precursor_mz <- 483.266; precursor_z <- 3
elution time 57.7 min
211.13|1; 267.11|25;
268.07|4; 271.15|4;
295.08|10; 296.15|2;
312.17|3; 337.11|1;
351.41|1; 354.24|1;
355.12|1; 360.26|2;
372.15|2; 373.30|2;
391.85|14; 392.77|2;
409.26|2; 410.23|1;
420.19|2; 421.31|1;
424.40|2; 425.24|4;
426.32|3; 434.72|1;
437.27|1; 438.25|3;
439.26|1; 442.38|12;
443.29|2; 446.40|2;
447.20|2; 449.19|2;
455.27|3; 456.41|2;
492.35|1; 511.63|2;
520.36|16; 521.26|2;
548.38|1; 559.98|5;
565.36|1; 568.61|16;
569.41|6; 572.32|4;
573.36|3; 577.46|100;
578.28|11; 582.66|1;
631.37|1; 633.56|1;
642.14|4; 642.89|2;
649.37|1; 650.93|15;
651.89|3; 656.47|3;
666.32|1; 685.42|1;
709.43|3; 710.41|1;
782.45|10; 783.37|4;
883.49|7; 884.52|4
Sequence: FFNGVTPLFLHR
Confidence: almost certain
Lower-ranked matches: n/a
Modifications: none | Theoretical neutral mass: 1446.7772 Da | Explained intensity: 70% | Bonds covered: 8 of 11 | Protein match: ATP-dependent RNA helicase (TCDM_04530, V5BGH6) | Taxon: Trypanosoma cruzi | Precursor neutral mass: 1446.776 Da
Labelled peaks: a2 (267.11), b2 (295.08), y2 (312.17), y6^2+ (391.85), b3 (409.26), y3 (425.24), a4 (438.25), y7^2+ (442.38), y9^2+ (520.36), b10^2+ or y10-18^2+ (568.61), y4 (572.32), y10^2+ (577.46), y11^2+ (650.93), y6 (782.45), y6 isotope (783.37), y7 (883.49), y7 isotope (884.52)

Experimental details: Sample origin: Trypanosoma cruzi Dm28c. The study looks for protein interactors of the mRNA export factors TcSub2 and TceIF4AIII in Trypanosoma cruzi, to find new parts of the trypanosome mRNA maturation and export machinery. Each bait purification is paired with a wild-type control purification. Protease used: trypsin. Recorded on LTQ Orbitrap XL ETD. Fragment tolerance: 0.5 m/z.